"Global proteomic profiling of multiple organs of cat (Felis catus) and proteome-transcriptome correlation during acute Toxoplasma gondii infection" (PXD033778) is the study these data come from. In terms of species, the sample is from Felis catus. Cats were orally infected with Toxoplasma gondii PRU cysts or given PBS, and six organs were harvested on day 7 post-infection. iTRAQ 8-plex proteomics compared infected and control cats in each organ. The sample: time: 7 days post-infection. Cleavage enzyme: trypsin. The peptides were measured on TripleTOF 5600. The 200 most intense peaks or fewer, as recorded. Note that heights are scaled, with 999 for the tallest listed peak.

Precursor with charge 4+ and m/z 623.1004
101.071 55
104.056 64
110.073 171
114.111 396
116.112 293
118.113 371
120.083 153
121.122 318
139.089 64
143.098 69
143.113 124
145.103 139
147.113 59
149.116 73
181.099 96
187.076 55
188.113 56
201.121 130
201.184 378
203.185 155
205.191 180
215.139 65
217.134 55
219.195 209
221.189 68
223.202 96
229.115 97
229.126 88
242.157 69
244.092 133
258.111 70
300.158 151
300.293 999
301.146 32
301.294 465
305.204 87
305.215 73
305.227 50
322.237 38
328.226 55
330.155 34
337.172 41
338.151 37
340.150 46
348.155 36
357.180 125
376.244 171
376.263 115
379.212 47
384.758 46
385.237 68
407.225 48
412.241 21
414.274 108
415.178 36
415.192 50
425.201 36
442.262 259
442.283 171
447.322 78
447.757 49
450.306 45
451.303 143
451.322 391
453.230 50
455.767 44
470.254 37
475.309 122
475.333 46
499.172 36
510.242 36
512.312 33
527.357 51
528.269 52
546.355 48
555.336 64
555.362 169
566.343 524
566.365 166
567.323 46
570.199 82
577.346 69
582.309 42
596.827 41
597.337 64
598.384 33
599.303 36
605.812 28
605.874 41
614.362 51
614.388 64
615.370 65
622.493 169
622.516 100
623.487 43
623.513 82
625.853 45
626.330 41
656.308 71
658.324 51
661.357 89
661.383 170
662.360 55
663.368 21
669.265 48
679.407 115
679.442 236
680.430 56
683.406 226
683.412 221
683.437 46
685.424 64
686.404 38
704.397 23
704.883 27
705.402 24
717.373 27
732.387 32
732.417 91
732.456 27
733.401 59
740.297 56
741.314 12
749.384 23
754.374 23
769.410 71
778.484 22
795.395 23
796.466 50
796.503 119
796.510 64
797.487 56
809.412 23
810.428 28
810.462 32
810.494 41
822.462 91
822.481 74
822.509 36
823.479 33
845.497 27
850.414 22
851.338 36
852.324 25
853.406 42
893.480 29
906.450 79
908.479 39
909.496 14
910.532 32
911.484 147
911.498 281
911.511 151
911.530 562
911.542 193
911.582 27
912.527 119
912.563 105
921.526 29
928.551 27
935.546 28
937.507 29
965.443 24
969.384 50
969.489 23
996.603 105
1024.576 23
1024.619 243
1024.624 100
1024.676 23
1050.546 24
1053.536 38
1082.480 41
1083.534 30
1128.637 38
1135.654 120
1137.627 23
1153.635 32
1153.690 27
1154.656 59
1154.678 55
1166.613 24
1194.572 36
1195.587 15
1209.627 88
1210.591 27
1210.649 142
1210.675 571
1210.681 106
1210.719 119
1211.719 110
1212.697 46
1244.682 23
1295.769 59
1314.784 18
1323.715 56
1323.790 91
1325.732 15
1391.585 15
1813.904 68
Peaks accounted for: 451.32 y1 +K[+304.2054] | 566.34 y2 +D | 679.44 y3 +I | 810.46 y4 +M | 733.40 y10++ | 1024.58 y15++ | 555.36 b2 +[+304.2054]-HL | 683.41 b3 +Q | 796.50 b4 +I | 911.53 b5 +D | 1024.62 b6 +I | 1210.68 b8 +EG | 1323.79 b9 +L | 778.48 b4-H2O | 447.76 b5-NH3++ | 1135.65 b7-H2O | 596.83 b8-H2O++ | 597.34 b8-NH3++ | 414.27 a1 | 527.36 a2 | 1295.77 a9 | 300.16 internal IEG | 357.18 internal QID | 101.07 Imm-Q | 104.06 Imm-M | 110.07 Imm-H | 305.22 tag ion | 114.11 reporter | 116.11 reporter | 118.11 reporter | 121.12 reporter | 912.53 b5 iso1
Best match: [+304.2054]-HLQIDIEGLIDQMIDK[+304.2054]
Match probability: 99%
Mods: an iTRAQ 8-plex tag on the N-terminus and an iTRAQ 8-plex tag on K16; Formula: C96[13C]14H185N27[15N]2O33S; Share of listed intensity explained: 32%; Backbone bonds with an ion: 12 of 15; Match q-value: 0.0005; From protein: Diaphanous related formin 1 (DIAPH1, A0ABI8AE15); Location: 456-471; Measured neutral mass: 2488.372 Da